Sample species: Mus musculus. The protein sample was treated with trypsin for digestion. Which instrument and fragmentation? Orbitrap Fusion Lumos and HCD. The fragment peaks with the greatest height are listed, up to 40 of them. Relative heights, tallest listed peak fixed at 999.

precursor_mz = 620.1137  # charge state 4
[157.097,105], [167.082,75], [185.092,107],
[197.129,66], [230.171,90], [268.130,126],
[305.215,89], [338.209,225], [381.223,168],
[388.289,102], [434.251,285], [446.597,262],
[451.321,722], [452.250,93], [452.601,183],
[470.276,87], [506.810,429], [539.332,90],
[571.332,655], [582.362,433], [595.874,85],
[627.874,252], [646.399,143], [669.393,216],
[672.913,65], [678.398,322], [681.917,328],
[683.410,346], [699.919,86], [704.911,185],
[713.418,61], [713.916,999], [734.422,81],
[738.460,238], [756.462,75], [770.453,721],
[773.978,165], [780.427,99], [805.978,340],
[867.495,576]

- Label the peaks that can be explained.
  y1	451.321
y2	582.362
y3	683.410
y5	867.495
y5²⁺	434.251
b1	452.250
b3²⁺	506.810
b4²⁺	571.332
b5²⁺	627.874
b6²⁺	678.398
b7²⁺	713.916
b9²⁺	805.978
b6-H2O²⁺	669.393
b7-H2O²⁺	704.911
PS-CO internal	157.097
PS-H2O internal	167.082
PS internal	185.092
cleaved tag	305.215

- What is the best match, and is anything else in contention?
  [TMTpro]-M[Oxidation]QK[TMTpro]EITALAPSTMK[TMTpro]
How sure: high, 99%

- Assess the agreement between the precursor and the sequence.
  The calculated m/z is 620.1126, so the error is +1.7 ppm.

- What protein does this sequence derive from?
  Actin, cytoplasmic 2 (Actg1, P63260), residues 313 to 326 (shared; other genes: 5).

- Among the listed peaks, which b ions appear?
  b1, b3, b4, b5, b6, b7 and b9.

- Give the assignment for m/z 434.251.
  Peak m/z 434.251 -> y5²⁺: the last 5 residues (PSTMK), charge 2+.